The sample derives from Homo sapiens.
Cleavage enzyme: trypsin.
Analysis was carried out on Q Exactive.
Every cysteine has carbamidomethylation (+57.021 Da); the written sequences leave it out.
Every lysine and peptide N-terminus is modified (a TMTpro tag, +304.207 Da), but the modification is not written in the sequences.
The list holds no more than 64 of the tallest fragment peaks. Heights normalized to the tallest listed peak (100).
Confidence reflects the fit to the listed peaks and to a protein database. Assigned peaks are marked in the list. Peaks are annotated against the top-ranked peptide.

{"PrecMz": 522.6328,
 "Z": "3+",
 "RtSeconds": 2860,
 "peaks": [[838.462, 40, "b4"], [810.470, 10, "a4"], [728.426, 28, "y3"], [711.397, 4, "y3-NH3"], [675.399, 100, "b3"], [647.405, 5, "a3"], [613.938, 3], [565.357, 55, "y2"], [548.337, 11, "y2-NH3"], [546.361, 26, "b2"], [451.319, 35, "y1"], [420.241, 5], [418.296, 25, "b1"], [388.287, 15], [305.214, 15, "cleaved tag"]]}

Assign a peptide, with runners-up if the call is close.
IQEYYNK
Posterior probability: 99%
Could also be: nothing close